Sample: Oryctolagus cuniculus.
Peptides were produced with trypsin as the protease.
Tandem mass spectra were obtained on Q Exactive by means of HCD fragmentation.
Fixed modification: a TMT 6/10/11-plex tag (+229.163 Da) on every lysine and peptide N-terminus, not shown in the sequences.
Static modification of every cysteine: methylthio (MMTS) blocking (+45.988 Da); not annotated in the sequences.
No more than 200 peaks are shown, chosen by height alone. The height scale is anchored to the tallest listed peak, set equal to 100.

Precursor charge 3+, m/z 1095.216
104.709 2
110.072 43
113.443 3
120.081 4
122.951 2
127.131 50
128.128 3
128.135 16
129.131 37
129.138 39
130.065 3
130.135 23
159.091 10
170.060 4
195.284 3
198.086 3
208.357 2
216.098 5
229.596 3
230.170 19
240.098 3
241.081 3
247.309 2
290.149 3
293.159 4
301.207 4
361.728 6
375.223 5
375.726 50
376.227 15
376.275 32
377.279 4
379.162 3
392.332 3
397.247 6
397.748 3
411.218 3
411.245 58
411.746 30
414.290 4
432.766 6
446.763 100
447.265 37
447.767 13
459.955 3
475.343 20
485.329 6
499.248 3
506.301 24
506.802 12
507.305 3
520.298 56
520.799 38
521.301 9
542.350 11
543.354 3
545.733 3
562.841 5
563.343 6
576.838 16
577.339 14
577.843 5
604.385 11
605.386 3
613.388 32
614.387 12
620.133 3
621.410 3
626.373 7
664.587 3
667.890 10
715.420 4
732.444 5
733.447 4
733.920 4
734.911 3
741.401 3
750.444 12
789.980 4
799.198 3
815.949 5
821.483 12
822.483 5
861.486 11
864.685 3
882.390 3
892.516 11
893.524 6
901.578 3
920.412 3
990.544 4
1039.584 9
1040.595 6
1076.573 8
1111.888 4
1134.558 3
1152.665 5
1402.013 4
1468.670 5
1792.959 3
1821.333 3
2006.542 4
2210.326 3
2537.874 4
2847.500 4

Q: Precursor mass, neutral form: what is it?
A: (m/z − 1.00728) × 3 = 3282.626 Da.

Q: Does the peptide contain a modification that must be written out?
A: No, there is none to report.

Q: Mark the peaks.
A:
  376.28 y1 +K
  475.34 y2 +V
  604.39 y3 +E
  732.44 y4 +Q
  861.49 y5 +E
  1076.57 y7 +SQ
  1468.67 y10 +ENC
  301.21 b1 +A
  414.29 b2 +L
  485.33 b3 +A
  542.35 b4 +G
  613.39 b5 +A
  750.44 b6 +H
  375.73 b6++
  821.48 b7 +A
  411.25 b7++
  892.52 b8 +A
  446.76 b8++
  1039.58 b9 +F
  520.30 b9++
  1152.67 b10 +I
  576.84 b10++
  626.37 b11++ +V
  733.92 b13++ +TN
  715.42 y4-NH3
  667.89 b12-H2O++
  198.09 int. TN-H2O
  216.10 int. TN
  290.15 int. AAF
  379.16 int. TNY
  110.07 imm. H
  120.08 imm. F
  159.09 imm. W
  230.17 tag ion
  127.13 reporter
  128.13 reporter
  128.14 reporter
  129.13 reporter
  129.14 reporter
  130.14 reporter
  376.23 b6++ iso1
  377.28 y1 iso1
  411.75 b7++ iso1
  447.27 b8++ iso1
  447.77 b8++ iso2
  520.80 b9++ iso1
  521.30 b9++ iso2
  543.35 b4 iso1
  577.34 b10++ iso1
  577.84 b10++ iso2
  605.39 y3 iso1
  614.39 b5 iso1
  733.45 y4 iso1
  822.48 b7 iso1
  893.52 b8 iso1
  1040.60 b9 iso1

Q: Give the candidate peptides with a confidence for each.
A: ALAGAHAAFIVTNYWENCSQEQEVK
Confidence: 99%